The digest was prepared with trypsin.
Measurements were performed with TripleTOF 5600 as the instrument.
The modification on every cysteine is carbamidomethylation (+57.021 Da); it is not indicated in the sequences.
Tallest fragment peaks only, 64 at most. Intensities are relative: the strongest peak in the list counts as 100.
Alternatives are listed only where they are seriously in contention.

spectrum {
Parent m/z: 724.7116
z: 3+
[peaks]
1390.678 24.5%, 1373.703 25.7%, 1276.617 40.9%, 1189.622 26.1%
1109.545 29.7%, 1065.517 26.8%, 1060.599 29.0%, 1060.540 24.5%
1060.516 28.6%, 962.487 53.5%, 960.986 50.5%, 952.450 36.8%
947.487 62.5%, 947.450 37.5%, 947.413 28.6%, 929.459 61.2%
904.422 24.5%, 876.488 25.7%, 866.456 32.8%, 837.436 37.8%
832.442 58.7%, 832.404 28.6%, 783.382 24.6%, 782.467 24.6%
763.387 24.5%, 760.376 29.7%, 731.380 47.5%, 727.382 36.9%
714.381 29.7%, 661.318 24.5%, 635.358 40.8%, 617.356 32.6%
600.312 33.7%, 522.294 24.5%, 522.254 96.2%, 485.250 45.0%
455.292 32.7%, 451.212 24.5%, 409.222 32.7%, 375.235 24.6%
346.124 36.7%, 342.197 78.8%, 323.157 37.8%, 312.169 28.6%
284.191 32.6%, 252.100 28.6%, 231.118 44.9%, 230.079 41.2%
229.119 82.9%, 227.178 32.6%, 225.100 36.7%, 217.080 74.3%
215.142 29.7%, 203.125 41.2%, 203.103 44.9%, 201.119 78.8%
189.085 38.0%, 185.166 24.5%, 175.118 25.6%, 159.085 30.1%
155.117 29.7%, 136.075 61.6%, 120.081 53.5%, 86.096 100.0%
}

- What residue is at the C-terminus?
  R (arginine).

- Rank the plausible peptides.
  DILLVDLNSEIDTNQNSLR, 99%

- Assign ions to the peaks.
  175.118 y1, 375.235 y3, 731.380 y6, 832.442 y7, 947.450 y8, 1060.540 y9, 1276.617 y11, 1390.678 y12, 229.119 b2, 342.197 b3, 455.292 b4, 782.467 b7, 600.312 y5-NH3, 929.459 y8-H2O, 522.254 y9-NH3(2+), 86.096 imm L/I

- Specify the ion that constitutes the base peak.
  For m/z 86.096, the assignment is imm L/I: the immonium ion of leucine or isoleucine.

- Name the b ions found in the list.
  b2, b3, b4 and b7.